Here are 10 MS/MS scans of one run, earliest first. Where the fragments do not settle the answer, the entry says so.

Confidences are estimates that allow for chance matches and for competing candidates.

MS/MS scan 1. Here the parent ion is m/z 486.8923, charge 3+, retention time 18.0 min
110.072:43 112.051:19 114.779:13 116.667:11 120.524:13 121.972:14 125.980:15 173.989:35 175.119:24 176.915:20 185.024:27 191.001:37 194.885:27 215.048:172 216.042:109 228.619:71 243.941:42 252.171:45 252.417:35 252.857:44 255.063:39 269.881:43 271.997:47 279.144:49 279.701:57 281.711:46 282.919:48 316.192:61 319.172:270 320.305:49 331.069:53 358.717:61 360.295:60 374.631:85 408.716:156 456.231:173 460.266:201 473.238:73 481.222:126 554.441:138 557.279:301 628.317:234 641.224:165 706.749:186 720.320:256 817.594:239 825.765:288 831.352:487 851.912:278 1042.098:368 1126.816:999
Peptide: (+229.16)-TEY(+79.97)QATHGSR (prob. 99%)
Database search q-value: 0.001
Marked peaks: y1 at 175.119 | y3 at 319.172 | y4 at 456.231 | y4(2+) at 228.619 | y5 at 557.279 | y5(2+) at 279.144 | y6 at 628.317 | b2 at 460.266 | b4 at 831.352 | immonium H at 110.072 | immonium Y(ph) at 216.042

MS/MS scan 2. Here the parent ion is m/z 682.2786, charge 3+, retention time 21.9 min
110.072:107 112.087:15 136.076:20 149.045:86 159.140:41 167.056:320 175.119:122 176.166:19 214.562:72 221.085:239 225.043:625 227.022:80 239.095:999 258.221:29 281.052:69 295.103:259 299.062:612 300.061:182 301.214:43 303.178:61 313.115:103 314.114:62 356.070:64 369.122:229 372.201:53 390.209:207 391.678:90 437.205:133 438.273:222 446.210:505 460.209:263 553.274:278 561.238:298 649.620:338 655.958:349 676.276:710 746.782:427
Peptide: (+229.16)-AHY(+79.97)THSDY(+79.97)QYSQR (prob. 95%)
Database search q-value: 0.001
Marked peaks: y1 at 175.119 | y2 at 303.178 | y3 at 390.209 | y4 at 553.274 | b2 at 438.273 | b4(2+) at 391.678 | b5(2+) at 460.209 | b7(2+) at 561.238 | b9(2+) at 746.782 | y3-18 at 372.201 | precursor-98(3+) at 649.620 | precursor-18(3+) at 676.276 | immonium H at 110.072 | immonium R-17 at 112.087 | immonium Y at 136.076

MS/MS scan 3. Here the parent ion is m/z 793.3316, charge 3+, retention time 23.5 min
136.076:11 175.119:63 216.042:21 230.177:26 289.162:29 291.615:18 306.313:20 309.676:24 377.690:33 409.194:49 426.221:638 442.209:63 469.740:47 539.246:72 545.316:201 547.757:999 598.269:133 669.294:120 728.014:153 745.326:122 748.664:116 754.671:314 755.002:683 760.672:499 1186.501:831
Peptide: (+229.16)-SLDNNY(+79.97)ST(+79.97)PNERGDHNR (prob. 85%); (+229.16)-SLDNNY(+79.97)S(+79.97)TPNERGDHNR (prob. 5%)
The fragments leave the site open.
Marked peaks for the leading candidate: y1 at 175.119 | y2 at 289.162 | y3 at 426.221 | y5 at 598.269 | y6(2+) at 377.690 | y7(2+) at 442.209 | y9(2+) at 547.757 | b3 at 545.316 | y3-17 at 409.194 | y9-17(2+) at 539.246 | b8-98 at 1186.501 | precursor-98(3+) at 760.672 | int(PNERGD) at 669.294 | immonium Y at 136.076 | immonium Y(ph) at 216.042

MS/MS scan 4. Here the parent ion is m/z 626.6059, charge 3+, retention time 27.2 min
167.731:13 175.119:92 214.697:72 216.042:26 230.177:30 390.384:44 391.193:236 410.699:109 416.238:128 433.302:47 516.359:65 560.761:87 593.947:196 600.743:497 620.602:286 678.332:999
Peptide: (+229.16)-ADFDHY(+79.97)TGRDSER (prob. 90%)
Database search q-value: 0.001
Marked peaks: y1 at 175.119 | y3 at 391.193 | y7(2+) at 410.699 | y9(2+) at 600.743 | b2 at 416.238 | b4 at 678.332 | precursor-98(3+) at 593.947 | precursor-18(3+) at 620.602 | immonium Y(ph) at 216.042

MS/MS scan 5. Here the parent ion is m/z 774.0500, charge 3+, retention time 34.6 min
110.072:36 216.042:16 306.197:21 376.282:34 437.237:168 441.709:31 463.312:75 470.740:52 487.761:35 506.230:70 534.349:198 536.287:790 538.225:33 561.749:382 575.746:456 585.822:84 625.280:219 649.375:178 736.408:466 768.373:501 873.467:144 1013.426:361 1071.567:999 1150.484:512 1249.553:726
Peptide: (+229.16)-Y(+79.97)TEFYHVPTHSDASK(+229.16) (prob. 50%); (+229.16)-YTEFY(+79.97)HVPTHSDASK(+229.16) (prob. 40%)
The fragments leave the site open.
Marked peaks for the leading candidate: y2 at 463.312 | y3 at 534.349 | y4 at 649.375 | y5 at 736.408 | y6 at 873.467 | y6(2+) at 437.237 | y7(2+) at 487.761 | y8 at 1071.567 | y8(2+) at 536.287 | y9(2+) at 585.822 | b5 at 1013.426 | b6 at 1150.484 | b6(2+) at 575.746 | b7 at 1249.553 | b7(2+) at 625.280 | precursor-17(3+) at 768.373 | int(PTHSD) at 538.225 | immonium H at 110.072 | immonium Y(ph) at 216.042

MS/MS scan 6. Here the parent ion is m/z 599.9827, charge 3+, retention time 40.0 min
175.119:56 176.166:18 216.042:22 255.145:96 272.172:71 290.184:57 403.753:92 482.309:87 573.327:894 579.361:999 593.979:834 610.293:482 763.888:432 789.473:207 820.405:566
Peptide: (+229.16)-SLY(+79.97)TSMARPPLPR (prob. 80%)
Marked peaks: y1 at 175.119 | y2 at 272.172 | y4 at 482.309 | y5 at 579.361 | y5(2+) at 290.184 | y7(2+) at 403.753 | b8(2+) at 610.293 | b11(2+) at 763.888 | y2-17 at 255.145 | y7-17 at 789.473 | precursor-18(3+) at 593.979 | immonium Y(ph) at 216.042

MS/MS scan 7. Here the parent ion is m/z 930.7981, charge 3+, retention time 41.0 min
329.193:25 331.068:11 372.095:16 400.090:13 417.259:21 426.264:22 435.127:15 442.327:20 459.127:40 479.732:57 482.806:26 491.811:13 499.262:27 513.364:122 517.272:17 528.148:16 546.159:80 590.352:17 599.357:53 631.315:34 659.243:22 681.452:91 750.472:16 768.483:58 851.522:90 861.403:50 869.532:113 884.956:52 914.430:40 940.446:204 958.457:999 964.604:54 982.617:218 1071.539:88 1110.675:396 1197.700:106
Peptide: (+229.16)-VLAPASTLQSSY(+79.97)QIPTENSM(+15.99)TAR (prob. 40%); (+229.16)-VLAPASTLQSSYQIPTENSM(+15.99)T(+79.97)AR (prob. 30%); (+229.16)-VLAPASTLQSSYQIPTENS(+79.97)M(+15.99)TAR (prob. 10%); (+229.16)-VLAPASTLQSSYQIPT(+79.97)ENSM(+15.99)TAR (prob. 10%)
The fragments leave the site open.
Marked peaks for the leading candidate: b2 at 442.327 | b3 at 513.364 | b5 at 681.452 | b6 at 768.483 | b7 at 869.532 | b8 at 982.617 | b9 at 1110.675 | b10 at 1197.700 | y3-18 at 329.193 | y5-64 at 517.272 | y6-64 at 631.315 | y8-64 at 861.403 | y9-64 at 958.457 | y10-64 at 1071.539 | b6-18 at 750.472 | b7-18 at 851.522 | b8-18 at 964.604 | int(SY(+79.97)) at 331.068 | int(Y(+79.97)Q) at 372.095 | int(SY(+79.97)Q) at 459.127 | int(QSSY(+79.97)) at 546.159

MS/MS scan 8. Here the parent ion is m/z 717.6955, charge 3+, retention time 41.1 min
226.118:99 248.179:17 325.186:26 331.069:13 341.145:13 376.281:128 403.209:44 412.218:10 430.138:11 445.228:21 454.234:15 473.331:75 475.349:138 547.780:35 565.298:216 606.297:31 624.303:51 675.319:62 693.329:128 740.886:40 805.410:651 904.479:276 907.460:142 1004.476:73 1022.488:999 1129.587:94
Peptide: (+229.16)-DSSSSLTDPQVSY(+79.97)VK(+229.16) (prob. 99%)
Marked peaks: y1 at 376.281 | y2 at 475.349 | y4 at 805.410 | y4(2+) at 403.209 | y5 at 904.479 | y7 at 1129.587 | y7(2+) at 565.298 | b4 at 606.297 | b5 at 693.329 | b7 at 907.460 | b8 at 1022.488 | b5-18 at 675.319 | b8-18 at 1004.476 | int(PQ) at 226.118 | int(PQV) at 325.186 | int(SY(+79.97)) at 331.069 | int(DPQ) at 341.145 | int(VSY(+79.97)) at 430.138

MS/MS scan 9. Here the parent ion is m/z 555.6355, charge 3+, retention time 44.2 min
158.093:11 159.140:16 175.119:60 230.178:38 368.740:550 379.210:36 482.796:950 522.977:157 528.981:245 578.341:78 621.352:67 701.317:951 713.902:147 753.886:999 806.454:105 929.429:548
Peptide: (+229.16)-Y(+79.97)IDLDK(+229.16)GFR (prob. 95%)
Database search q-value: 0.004
Marked peaks: y1 at 175.119 | y3 at 379.210 | y4(2+) at 368.740 | y6(2+) at 482.796 | b3 at 701.317 | b5 at 929.429 | y1-17 at 158.093 | precursor-98(3+) at 522.977

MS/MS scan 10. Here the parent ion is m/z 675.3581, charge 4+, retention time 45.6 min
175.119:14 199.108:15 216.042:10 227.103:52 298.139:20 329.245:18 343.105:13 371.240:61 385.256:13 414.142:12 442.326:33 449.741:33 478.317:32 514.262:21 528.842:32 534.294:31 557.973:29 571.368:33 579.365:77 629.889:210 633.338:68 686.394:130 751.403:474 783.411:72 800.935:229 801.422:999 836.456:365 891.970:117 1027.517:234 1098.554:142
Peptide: (+229.16)-VIEDDPEAVY(+79.97)TTTGGK(+229.16)IPVR (prob. 99%)
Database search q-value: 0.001
Marked peaks: y1 at 175.119 | y3 at 371.240 | y7(2+) at 478.317 | y8(2+) at 528.842 | y9(2+) at 579.365 | y10(2+) at 629.889 | y11(2+) at 751.403 | y12(2+) at 800.935 | y12(3+) at 534.294 | y13(2+) at 836.456 | y13(3+) at 557.973 | y15(3+) at 633.338 | b2 at 442.326 | b3 at 571.368 | b4 at 686.394 | b5 at 801.422 | b7 at 1027.517 | b8 at 1098.554 | y14-18(2+) at 891.970 | b5-18 at 783.411 | int(PE-28) at 199.108 | int(PE) at 227.103 | int(PEA) at 298.139 | int(VY(+79.97)) at 343.105 | int(AVY(+79.97)) at 414.142 | immonium Y(ph) at 216.042

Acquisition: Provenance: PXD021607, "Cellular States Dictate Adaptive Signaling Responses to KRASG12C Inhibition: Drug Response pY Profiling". The sample is from Homo sapiens. Sample details: material: KRAS G12C lung cancer cell lines; genotype: KRAS G12C; extract: phosphotyrosine peptide enrichment (anti-pY-1000 and IMAC). Peptides were generated by digestion with trypsin. MS/MS acquired on Q Exactive.